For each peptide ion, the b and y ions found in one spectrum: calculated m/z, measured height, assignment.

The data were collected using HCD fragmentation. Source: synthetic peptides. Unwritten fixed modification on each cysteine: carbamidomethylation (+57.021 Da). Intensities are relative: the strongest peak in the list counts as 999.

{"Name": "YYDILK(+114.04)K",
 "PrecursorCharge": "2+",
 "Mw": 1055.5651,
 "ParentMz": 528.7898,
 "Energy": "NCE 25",
 "peak_list": [[893.5091, 210, "y6"], [730.4457, 999, "y5"], [668.3290, 30, "b5"], [615.4188, 160, "y4"], [555.2449, 30, "b4"], [502.3347, 190, "y3"], [447.2582, 50, "y6 2+"], [442.1609, 190, "b3"], [389.2507, 100, "y2"], [327.1339, 270, "b2"], [147.1128, 30, "y1"]]}

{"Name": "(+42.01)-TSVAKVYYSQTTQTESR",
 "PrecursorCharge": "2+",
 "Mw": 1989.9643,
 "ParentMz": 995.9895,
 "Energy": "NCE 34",
 "peak_list": [[1661.8130, 60, "y14"], [1590.7759, 90, "y13"], [1462.6809, 350, "y12"], [1363.6124, 749, "y11"], [1200.5491, 390, "y10"], [1037.4858, 340, "y9"], [954.4931, 10, "b8"], [950.4537, 90, "y8"], [831.4101, 30, "y14 2+"], [822.3952, 120, "y7"], [795.8915, 50, "y13 2+"], [791.4298, 60, "b7"], [721.3475, 80, "y6"], [628.3665, 420, "b6"], [620.2998, 50, "y5"], [529.2980, 50, "b5"], [492.2412, 70, "y4"], [401.2031, 559, "b4"], [391.1936, 30, "y3"], [330.1660, 999, "b3"], [262.1510, 220, "y2"], [231.0975, 60, "b2"], [175.1190, 70, "y1"]]}

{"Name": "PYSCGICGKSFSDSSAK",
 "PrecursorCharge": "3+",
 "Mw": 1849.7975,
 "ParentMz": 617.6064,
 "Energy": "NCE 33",
 "peak_list": [[1343.6260, 80, "y13"], [1173.5205, 330, "y11"], [1013.4898, 260, "y10"], [956.4683, 20, "y9"], [877.3796, 629, "y16 2+"], [838.3222, 20, "b7"], [828.3734, 500, "y8"], [795.8480, 999, "y15 2+"], [752.3320, 310, "y14 2+"], [741.3414, 210, "y7"], [730.3027, 60, "b13 2+"], [678.2916, 90, "b6"], [672.3167, 200, "y13 2+"], [643.8059, 60, "y12 2+"], [594.2729, 240, "y6"], [587.2639, 220, "y11 2+"], [565.2075, 40, "b5"], [508.1860, 20, "b4"], [507.2409, 80, "y5"], [392.2140, 300, "y4"], [348.1554, 140, "b3"], [305.1819, 90, "y3"], [261.1234, 340, "b2"], [218.1499, 170, "y2"], [147.1128, 310, "y1"]]}

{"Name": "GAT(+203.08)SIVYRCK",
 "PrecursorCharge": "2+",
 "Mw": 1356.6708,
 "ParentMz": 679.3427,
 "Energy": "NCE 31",
 "peak_list": [[925.4924, 340, "y7"], [838.4604, 360, "y6"], [725.3763, 999, "y5"], [626.3079, 619, "y4"], [463.2446, 500, "y3"], [419.7338, 100, "y6 2+"], [307.1435, 120, "y2"], [147.1128, 30, "y1"], [129.0659, 70, "b2"]]}